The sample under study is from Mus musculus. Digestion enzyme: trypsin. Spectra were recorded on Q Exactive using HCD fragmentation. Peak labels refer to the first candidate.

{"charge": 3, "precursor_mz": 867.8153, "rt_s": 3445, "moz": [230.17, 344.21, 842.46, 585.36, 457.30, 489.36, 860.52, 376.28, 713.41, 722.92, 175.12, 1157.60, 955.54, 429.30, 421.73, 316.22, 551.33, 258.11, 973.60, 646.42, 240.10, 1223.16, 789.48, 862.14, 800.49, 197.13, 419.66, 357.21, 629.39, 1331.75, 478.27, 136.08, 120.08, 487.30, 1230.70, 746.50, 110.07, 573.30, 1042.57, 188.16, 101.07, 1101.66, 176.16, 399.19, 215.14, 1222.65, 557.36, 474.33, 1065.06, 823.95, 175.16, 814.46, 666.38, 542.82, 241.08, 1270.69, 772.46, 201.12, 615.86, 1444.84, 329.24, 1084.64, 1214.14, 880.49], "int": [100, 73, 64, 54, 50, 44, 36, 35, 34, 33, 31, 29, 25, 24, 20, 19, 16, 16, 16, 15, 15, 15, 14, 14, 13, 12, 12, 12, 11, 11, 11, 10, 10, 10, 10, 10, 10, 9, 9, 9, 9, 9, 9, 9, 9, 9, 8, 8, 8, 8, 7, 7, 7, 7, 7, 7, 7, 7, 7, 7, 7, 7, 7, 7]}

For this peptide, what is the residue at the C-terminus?
R, arginine.

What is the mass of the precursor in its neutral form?
By the relation M = (m/z − 1.00728) × 3, M is 2600.424 Da.

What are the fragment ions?
230.17  intact tag
344.21  b1
842.46  b5
585.36  b3
457.30  b2
860.52  y6
713.41  b4
722.92  y11^2+
175.12  y1
1157.60  b8
955.54  b6
429.30  a2
316.22  a1
551.33  y8^2+
258.11  internal QE
973.60  y7
646.42  y4
240.10  internal QE-H2O
789.48  y5
862.14  p-NH3^3+
197.13  internal LT-H2O
629.39  y4-NH3
1331.75  y10
487.30  y7^2+
1230.70  y9
1042.57  b7
101.07  imm. Q
1101.66  y8
215.14  internal LT
557.36  a3
823.95  y13^2+
814.46  a5
666.38  y10^2+
542.82  y8-NH3^2+
1270.69  b9
772.46  y5-NH3
201.12  internal IS
615.86  y9^2+
1444.84  y11
1084.64  y8-NH3
880.49  y14^2+

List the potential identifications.
  (+229.16)-NLQQEISDLTEQIAE(+14.02)GGK(+229.16)R | fairly high, 90%